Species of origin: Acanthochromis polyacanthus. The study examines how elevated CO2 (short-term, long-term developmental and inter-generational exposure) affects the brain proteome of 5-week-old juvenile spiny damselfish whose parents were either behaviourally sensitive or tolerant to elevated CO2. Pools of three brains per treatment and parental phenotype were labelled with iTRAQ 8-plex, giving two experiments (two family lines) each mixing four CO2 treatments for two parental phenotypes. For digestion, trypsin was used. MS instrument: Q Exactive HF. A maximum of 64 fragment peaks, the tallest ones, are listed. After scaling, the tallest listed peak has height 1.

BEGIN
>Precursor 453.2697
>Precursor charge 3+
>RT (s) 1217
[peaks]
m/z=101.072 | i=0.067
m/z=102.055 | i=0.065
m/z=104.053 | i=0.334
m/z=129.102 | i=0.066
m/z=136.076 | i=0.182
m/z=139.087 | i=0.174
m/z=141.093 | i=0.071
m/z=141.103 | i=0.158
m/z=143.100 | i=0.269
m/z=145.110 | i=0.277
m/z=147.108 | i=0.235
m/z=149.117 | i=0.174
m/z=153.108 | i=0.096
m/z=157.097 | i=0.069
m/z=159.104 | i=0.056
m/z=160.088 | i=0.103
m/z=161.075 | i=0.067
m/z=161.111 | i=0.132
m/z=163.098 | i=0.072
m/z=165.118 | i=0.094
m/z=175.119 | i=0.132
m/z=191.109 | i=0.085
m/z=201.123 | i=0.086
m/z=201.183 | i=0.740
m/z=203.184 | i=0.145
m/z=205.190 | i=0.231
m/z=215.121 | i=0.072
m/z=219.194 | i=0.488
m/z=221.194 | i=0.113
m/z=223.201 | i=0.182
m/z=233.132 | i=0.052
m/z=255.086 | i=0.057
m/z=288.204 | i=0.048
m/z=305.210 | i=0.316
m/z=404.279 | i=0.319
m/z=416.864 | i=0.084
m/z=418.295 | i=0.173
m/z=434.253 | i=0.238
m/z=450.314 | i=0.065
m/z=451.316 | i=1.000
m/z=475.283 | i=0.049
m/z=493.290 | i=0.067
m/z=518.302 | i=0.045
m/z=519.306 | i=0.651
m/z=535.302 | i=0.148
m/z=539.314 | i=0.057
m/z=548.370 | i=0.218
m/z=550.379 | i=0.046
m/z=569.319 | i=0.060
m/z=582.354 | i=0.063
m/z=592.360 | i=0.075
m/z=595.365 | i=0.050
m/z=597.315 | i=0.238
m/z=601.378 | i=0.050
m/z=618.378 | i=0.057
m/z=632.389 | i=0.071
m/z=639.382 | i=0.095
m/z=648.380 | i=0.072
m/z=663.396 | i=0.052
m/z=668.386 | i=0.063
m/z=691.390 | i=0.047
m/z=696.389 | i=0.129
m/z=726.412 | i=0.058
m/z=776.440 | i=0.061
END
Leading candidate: [iTRAQ8plex]-VDISGMK[iTRAQ8plex] (prob. 0.99)
Precursor error: -1.7 ppm
Bond coverage: 6 of 6
Residues the ladder does not order: none
Peak identities: y1 (451.32), b2 (519.31), imm. M (104.05), b1 (404.28), tag ion (305.21), y3 (639.38), b3 (632.39), y2 (582.35), b5 (776.44), y4 (726.41)